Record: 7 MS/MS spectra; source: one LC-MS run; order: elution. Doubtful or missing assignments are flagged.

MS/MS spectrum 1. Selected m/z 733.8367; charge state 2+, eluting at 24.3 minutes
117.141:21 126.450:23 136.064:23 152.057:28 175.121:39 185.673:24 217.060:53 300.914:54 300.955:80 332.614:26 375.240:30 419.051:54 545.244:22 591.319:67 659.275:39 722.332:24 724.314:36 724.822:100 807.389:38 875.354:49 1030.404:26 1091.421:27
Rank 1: REEEDTDSEISR with an M+1 precursor
P(correct): 80%
Labelled peaks: y1 at 175.121, y3 at 375.240, y5 at 591.319, b5 at 659.275, prec-H2O^2 at 724.314, prec-NH3^2 at 724.822, y7 at 807.389, b7 at 875.354, b9 at 1091.421

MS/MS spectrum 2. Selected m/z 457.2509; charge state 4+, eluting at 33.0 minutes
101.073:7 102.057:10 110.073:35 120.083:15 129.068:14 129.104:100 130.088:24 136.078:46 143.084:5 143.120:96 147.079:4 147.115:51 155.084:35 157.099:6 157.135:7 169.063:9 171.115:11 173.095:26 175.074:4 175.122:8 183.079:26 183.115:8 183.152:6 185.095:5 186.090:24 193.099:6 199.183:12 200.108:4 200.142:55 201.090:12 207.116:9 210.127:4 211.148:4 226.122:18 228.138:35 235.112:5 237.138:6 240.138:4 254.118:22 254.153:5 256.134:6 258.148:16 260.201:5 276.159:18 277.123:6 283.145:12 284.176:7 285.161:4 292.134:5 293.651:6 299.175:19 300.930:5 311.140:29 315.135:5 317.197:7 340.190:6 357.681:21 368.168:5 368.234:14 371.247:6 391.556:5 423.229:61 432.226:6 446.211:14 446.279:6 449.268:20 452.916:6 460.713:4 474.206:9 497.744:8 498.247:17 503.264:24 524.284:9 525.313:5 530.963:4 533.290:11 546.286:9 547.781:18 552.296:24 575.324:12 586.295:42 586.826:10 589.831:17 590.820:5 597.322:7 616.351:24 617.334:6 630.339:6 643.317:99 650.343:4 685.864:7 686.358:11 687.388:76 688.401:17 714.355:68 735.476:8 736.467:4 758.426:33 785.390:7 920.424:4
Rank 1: GIGQVHVM(ox)DHPLIQHK with an M+1 precursor
P(correct): 75%
Labelled peaks: Imm-Q at 101.073, Imm-H at 110.073, y1-H2O at 129.104, y1-NH3 at 130.088, a2 at 143.120, y1 at 147.115, b2 at 171.115, a3 at 200.142, b3-H2O at 210.127, b3 at 228.138, y2 at 284.176, internal GQV at 285.161, internal IGQ at 299.175, y6^2 at 368.234, y13^3 at 533.290, y14^3 at 552.296, y10^2 at 617.334, y11^2 at 685.864

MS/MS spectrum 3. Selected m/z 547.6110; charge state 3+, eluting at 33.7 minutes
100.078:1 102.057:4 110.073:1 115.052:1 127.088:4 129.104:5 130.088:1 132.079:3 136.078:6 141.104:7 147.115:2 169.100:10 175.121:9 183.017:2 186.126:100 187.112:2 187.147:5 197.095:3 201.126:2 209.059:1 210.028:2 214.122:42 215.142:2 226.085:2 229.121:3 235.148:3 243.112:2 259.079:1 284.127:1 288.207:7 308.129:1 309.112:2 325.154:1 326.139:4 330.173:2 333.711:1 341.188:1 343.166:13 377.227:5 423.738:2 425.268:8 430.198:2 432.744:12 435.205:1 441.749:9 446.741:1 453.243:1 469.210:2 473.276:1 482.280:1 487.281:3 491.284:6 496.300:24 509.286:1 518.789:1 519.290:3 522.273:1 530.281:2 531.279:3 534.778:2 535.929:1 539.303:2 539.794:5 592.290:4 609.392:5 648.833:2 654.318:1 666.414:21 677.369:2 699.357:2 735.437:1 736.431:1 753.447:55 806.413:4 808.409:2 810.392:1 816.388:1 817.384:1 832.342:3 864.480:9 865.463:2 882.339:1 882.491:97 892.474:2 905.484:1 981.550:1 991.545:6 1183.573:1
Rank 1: NQTIDYVETTRGDK with an M+1 precursor
P(correct): 90%
Elemental formula: C68H110N20O27 | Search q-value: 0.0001
Labelled peaks: Imm-E at 102.057, y1-H2O at 129.104, y1-NH3 at 130.088, Imm-Y at 136.078, y1 at 147.115, b2-NH3 at 226.085, b2 at 243.112, y8^2 at 453.243, y9^2 at 534.778, y10^2 at 592.290, y11^2 at 648.833, y6 at 677.369, y12^2 at 699.357, y7 at 806.413, b7-NH3 at 817.384, y8 at 905.484, y10 at 1183.573

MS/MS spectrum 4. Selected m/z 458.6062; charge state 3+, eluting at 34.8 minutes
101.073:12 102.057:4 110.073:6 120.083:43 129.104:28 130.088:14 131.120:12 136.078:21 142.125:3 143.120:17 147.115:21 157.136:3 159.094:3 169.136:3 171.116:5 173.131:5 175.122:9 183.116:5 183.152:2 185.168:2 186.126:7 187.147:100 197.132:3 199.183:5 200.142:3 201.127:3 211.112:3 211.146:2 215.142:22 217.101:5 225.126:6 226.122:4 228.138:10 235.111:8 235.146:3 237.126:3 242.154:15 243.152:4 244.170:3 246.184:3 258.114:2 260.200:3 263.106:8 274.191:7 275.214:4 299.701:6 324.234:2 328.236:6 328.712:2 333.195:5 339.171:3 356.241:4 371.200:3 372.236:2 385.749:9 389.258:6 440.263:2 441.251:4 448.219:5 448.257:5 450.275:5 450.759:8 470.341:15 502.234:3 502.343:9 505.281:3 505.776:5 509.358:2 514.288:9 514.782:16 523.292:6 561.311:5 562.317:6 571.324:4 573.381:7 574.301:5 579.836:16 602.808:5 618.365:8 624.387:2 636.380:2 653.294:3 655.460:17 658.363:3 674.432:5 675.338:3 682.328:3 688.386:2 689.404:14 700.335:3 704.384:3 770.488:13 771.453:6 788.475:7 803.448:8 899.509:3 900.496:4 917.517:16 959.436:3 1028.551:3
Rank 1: TLLQENTALNKK with an M+1 precursor
P(correct): 99%
Elemental formula: C59H105N17O20 | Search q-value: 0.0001
Labelled peaks: Imm-Q at 101.073, Imm-E at 102.057, y1-H2O at 129.104, y1-NH3 at 130.088, y1 at 147.115, a2 at 187.147, b2-H2O at 197.132, b2 at 215.142, y2 at 275.214, y6-H2O^2 at 328.712, internal LQE at 371.200, y3 at 389.258, y4 at 502.343, y9-H2O^2 at 514.288, y9-NH3^2 at 514.782, y9^2 at 523.292, y10-NH3^2 at 571.324, y5 at 573.381, y10^2 at 579.836, y11^2 at 636.380, y6 at 674.432, y7-NH3 at 771.453, y7 at 788.475, y8-H2O at 899.509, y8-NH3 at 900.496, y8 at 917.517, y9-NH3 at 1028.551

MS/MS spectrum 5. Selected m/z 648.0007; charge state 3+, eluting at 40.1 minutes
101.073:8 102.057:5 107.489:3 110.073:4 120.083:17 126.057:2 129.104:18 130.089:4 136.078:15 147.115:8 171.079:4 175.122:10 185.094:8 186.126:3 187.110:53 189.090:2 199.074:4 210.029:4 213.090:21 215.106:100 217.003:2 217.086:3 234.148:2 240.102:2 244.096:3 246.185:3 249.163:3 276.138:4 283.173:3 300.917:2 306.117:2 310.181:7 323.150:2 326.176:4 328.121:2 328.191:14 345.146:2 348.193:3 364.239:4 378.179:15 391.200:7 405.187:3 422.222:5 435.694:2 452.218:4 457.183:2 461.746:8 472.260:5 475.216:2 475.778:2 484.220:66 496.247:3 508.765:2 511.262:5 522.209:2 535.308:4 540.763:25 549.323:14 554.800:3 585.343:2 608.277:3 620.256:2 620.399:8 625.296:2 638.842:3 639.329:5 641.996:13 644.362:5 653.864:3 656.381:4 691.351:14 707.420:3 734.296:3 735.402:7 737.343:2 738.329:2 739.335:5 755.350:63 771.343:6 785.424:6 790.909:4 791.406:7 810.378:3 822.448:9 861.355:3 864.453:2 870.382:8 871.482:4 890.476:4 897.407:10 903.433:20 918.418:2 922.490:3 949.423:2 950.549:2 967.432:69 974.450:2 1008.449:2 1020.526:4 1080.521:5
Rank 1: QSEQYNELKN(deam)AYQVVK
P(correct): 85%
Elemental formula: C85H132N22O30 | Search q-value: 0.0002 | Species: Brochothrix thermosphacta
Labelled peaks: a1 at 101.073, Imm-E at 102.057, y1-H2O at 129.104, y1-NH3 at 130.089, Imm-Y at 136.078, y1 at 147.115, b2-NH3 at 199.074, y2 at 246.185, y5-NH3^2 at 310.181, b3-NH3 at 328.121, b3 at 345.146, y8^2 at 475.778, prec-H2O^3 at 641.996, y11^2 at 653.864, y6 at 707.420, y12^2 at 735.402, y13-NH3^2 at 790.909, y13-NH3^2 M+1 at 791.406, y7 at 822.448, b7-H2O at 861.355, y8 at 950.549

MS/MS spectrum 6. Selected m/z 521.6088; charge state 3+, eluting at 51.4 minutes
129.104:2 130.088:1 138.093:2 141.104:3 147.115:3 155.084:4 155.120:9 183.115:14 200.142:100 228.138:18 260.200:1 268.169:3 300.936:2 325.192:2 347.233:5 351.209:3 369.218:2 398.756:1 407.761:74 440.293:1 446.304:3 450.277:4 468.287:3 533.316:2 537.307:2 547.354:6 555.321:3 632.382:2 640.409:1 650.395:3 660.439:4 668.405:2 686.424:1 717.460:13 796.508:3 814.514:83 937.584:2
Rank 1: GFHM(ox)WVVSDNLLK with an M+1 precursor
P(correct): 25%
Labelled peaks: y1-NH3 at 130.088, y1 at 147.115, y2 at 260.200, y9^2 at 537.307

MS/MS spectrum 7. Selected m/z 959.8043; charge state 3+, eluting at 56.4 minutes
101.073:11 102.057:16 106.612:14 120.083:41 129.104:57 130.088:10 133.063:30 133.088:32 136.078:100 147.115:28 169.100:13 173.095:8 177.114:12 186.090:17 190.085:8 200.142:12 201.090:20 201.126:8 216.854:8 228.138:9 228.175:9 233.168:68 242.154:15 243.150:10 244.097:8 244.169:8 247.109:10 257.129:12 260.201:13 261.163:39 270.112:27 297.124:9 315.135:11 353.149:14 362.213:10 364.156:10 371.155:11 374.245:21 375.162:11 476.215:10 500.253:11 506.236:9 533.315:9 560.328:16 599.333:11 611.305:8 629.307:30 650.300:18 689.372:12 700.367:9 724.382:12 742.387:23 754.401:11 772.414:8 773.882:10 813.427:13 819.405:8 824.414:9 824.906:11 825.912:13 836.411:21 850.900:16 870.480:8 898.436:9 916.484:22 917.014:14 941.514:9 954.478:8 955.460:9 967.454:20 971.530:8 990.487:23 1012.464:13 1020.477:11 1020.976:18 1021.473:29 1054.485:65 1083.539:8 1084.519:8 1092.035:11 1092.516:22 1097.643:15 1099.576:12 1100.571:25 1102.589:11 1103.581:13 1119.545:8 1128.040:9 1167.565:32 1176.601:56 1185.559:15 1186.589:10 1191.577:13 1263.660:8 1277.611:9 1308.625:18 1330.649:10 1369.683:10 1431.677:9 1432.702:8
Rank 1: LFTDSLANKGEPGDTYLSMM(ox)EWNIK with an M+1 precursor
P(correct): 95%
Elemental formula: C127H194N30O42S2 | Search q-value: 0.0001 | Species: Brochothrix thermosphacta
Labelled peaks: Imm-E at 102.057, Imm-F at 120.083, y1-H2O at 129.104, y1-NH3 at 130.088, Imm-Y at 136.078, y1 at 147.115, internal AN at 186.090, internal NI-CO at 200.142, internal SL at 201.126, internal NI at 228.138, a2 at 233.168, b2-H2O at 243.150, y2 at 260.201, b2 at 261.163, internal PGD at 270.112, b3 at 362.213, internal FTD at 364.156, y3 at 374.245, y4 at 560.328, y5 at 689.372, y6-CH4SO at 772.414, b15^2 at 773.882, y6 at 836.411, y14^2 at 850.900, y7 at 967.454, y8-CH4SO at 990.487, y8 at 1054.485, y9 at 1167.565, b11 at 1176.601, y21-H2O^2 at 1191.577, y23^2 at 1308.625, y10 at 1330.649, y11 at 1431.677

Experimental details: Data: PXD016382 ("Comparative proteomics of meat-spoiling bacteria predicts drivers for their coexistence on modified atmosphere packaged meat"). Experimental condition: material: bacterial cells; medium: meat simulation medium; time: exponential growth phase. The digestion used trypsin. These are HCD spectra acquired on Q Exactive HF-X.